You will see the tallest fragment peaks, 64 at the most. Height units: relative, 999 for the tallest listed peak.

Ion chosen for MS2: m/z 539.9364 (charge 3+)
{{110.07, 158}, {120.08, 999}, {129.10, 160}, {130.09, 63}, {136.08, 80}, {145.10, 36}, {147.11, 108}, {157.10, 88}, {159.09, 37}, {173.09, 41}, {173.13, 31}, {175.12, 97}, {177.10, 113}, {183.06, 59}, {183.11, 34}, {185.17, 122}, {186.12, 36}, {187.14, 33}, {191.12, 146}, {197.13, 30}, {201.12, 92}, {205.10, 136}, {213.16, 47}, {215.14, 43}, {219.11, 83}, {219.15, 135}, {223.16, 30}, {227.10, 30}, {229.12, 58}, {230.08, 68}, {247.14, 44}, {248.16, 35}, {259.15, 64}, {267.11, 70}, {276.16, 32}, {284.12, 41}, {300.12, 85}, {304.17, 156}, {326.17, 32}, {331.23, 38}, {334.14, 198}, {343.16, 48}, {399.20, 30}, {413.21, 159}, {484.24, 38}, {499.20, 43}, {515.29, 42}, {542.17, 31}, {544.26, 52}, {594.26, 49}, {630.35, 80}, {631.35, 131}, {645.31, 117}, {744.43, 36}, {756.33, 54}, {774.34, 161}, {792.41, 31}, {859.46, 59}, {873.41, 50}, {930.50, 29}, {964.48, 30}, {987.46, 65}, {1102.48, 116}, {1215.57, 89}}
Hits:
#1 VGFVLDNVETMHEK [0.99]
Molecular formula: C71H112N18O23S
Precursor error: +0.3 ppm
Explained intensity: 68%
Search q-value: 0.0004
Neutral mass: 1616.787 Da
Residues the ladder does not order: V1-G2
Explained peaks:
147.11  y1
276.16  y2
413.21  y3
544.26  y4
645.31  y5
774.34  y6
873.41  y7
987.46  y8
1102.48  y9
1215.57  y10
157.10  b2
304.17  b3
631.35  b6
130.09  y1-NH3
756.33  y6-H2O
129.10  a2
177.10  int. GF-CO
185.17  int. VL-CO
201.12  int. LD-CO
205.10  int. GF
213.16  int. VL
219.15  int. FV-CO
229.12  int. LD
230.08  int. DN
247.14  int. FV
267.11  int. HE
343.16  int. LDN
499.20  int. ETMH
110.07  imm H
120.08  imm F

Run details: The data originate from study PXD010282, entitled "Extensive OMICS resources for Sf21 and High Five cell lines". Species listed for the study: Spodoptera frugiperda and Trichoplusia ni. Experimental condition: strain: Sf21; material: cells; extract: tryptic peptides, high pH reversed-phase prefractionated; method: MaxQuant Andromeda peak list, HCD FTMS. Proteolytic enzyme: trypsin. Where isotope peaks gave a fragment's charge, it was converted to its singly charged m/z.